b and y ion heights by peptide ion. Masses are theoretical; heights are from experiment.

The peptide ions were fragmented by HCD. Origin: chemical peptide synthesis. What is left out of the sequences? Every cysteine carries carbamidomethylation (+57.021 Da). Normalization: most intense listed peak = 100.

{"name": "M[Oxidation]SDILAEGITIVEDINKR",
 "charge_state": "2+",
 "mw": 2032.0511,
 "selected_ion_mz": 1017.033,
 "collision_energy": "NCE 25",
 "m_z": [873.4789,1087.6106,1257.7162,1386.7587,1457.7958],
 "h": [50,100,100,50,100],
 "ann": ["y7+","y9+","y11+","y12+","y13+"]}

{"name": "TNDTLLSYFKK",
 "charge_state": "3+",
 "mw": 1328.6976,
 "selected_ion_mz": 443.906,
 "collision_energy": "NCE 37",
 "m_z": [147.1128,211.6417,216.0979,275.2078,293.1734,331.1248,336.6894,393.2314,422.2762,432.1725,449.7735,545.2566,585.3395,672.3715,785.4556,898.5397,999.5873,1114.6143],
 "h": [40,1,50,100,5,50,7,4,83,31,2,9,40,100,53,13,5,1],
 "ann": ["y1+","y3++","b2+","y2+","y4++","b3+","y5++","y6++","y3+","b4+","y7++","b5+","y4+","y5+","y6+","y7+","y8+","y9+"]}

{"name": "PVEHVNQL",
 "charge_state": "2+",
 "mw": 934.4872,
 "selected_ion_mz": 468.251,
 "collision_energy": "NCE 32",
 "m_z": [132.1019,197.1284,232.1186,260.1605,281.6528,326.1711,338.6743,374.2034,402.7036,463.2299,562.2984,610.3307,676.3413,739.3734,804.3999,838.4418],
 "h": [24,32,12,7,10,17,77,6,33,100,46,3,47,8,22,11],
 "ann": ["y1+","b2+","b4++","y2+","b5++","b3+","b6++","y3+","b7++","b4+","b5+","y5+","b6+","y6+","b7+","y7+"]}

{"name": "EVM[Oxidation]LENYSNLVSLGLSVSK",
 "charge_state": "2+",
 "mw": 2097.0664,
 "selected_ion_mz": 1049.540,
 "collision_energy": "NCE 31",
 "m_z": [147.1128,229.1183,234.1448,333.2133,376.1537,420.2453,489.2378,533.3293,590.3508,618.2803,703.4349,732.3232,790.4669,889.5353,895.3866,935.4850,982.4186,1002.6194,1116.6624,1203.6943,1209.5457,1308.6140,1366.7577,1480.8005,1609.8431,1722.9272],
 "h": [6,7,26,12,51,42,16,14,70,14,26,7,100,41,11,1,2,16,23,62,10,1,25,31,14,4],
 "ann": ["y1+","b2+","y2+","y3+","b3+","y4+","b4+","y5+","y6+","b5+","y7+","b6+","y8+","y9+","b7+","y17++","b8+","y10+","y11+","y12+","b10+","b11+","y13+","y14+","y15+","y16+"]}

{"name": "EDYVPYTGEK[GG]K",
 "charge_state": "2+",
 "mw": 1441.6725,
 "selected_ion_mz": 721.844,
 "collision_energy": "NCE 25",
 "m_z": [245.0768,389.2507,408.1401,468.7429,507.2086,518.2771,575.3148,676.3624,839.4258,936.4785,1035.5469,1198.6102],
 "h": [8,2,35,11,9,2,3,4,3,100,5,1],
 "ann": ["b2+","y2+","b3+","y7++","b4+","y8++","y4+","y5+","y6+","y7+","y8+","y9+"]}

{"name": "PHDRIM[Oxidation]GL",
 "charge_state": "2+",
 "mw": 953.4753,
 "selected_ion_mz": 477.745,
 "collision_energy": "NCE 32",
 "m_z": [132.1019,189.1234,235.1190,253.6271,310.1692,336.1588,350.1459,383.6869,412.1976,429.2185,506.2470,605.3439,619.3311,720.3709,766.3665,823.3879,857.4298],
 "h": [5,5,38,3,3,3,3,11,5,100,4,9,4,55,2,2,35],
 "ann": ["y1+","y2+","b2+","b4++","b5++","y3+","b3+","b6++","b7++","y7++","b4+","y5+","b5+","y6+","b6+","b7+","y7+"]}